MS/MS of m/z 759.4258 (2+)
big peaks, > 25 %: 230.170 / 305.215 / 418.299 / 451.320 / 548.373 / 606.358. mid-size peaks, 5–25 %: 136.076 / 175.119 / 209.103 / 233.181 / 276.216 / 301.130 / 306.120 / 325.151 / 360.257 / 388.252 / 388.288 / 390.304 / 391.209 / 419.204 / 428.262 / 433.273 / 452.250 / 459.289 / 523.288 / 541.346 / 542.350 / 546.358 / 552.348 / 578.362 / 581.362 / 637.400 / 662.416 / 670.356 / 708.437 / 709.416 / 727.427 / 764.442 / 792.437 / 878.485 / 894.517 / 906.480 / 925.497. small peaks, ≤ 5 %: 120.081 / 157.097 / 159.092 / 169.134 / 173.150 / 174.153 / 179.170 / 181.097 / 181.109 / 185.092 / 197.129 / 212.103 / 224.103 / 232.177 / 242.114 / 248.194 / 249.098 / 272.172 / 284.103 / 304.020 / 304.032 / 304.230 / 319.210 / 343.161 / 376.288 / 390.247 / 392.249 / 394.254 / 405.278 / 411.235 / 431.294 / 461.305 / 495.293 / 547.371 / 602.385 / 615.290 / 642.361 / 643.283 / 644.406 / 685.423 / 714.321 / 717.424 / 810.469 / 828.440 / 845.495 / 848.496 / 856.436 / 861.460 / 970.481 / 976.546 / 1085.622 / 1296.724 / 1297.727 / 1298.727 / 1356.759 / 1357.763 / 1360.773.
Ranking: {"[+304.2071]-M[+15.9949]AFWNPK[+304.2071]": "99%"}
Modified residues: a TMTpro tag on the N-terminus, oxidation on M1 and a TMTpro tag on K7
Formula: C59[13C]14H110N12[15N]4O16S
Theoretical neutral mass: 1516.8358 Da
Error: +0.9 ppm
Backbone bonds with an ion: 6 of 6
Neutral mass: 1516.837 Da
Residues whose order the peaks leave open: none
Explained peaks:
548.37  y2+
451.32  y1+
305.22  tag ion
606.36  b3-CH4SO+
906.48  b5-CH4SO+
459.29  b2-CH4SO+
792.44  b4-CH4SO+
662.42  y3+
452.25  b1+
670.36  b3+
523.29  b2+
727.43  prec-CH4SO++
159.09  imm(W)
848.50  y4+
642.36  a3+
970.48  b5+
120.08  imm(F)
495.29  a2+
856.44  b4+
644.41  y3-H2O+
828.44  a4+

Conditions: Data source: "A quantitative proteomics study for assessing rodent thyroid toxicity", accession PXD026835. Taxon: Rattus norvegicus. Conditions of this sample: strain: Wistar (RjHan:WI), male; material: liver; fraction: 1. Enzymatic digestion was performed using trypsin. Fragmentation: HCD; instrument: Q Exactive HF.